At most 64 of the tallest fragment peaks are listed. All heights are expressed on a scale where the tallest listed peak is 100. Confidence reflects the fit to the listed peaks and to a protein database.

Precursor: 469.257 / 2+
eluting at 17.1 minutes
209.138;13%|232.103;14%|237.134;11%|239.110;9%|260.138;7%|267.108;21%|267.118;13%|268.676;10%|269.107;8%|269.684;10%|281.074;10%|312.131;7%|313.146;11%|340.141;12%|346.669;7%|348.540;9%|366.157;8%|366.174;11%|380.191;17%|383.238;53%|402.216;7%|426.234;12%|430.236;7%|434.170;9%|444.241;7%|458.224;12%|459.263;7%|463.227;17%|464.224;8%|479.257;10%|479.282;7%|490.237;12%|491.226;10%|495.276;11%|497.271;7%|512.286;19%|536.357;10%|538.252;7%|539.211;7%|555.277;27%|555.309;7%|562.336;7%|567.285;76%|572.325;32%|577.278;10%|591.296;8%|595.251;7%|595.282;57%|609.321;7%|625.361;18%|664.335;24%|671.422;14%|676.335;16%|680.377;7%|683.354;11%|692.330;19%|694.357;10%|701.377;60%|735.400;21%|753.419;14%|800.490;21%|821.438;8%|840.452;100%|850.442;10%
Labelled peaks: 313.146 = b3, 346.669 = b6 2+, 383.238 = y3, 426.234 = b4, 512.286 = y4, 538.252 = b5-NH3, 555.277 = b5, 625.361 = y5, 664.335 = a6, 692.330 = b6
Rank 1: TNPIEHVK (0.80)

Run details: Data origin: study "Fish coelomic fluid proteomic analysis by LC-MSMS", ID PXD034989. The study characterises the proteome of rainbow trout coelomic fluid and looks for proteins that explain why salmonid eggs stay viable after ovulation. Coelomic fluid from three salmonid species was compared with ovarian fluid from non-salmonid fishes. Rainbow trout coelomic fluid was also fractionated by gel filtration and anion exchange, and the fractions that preserved egg viability were analysed. The digesting enzyme was trypsin. Instrument used: timsTOF Pro.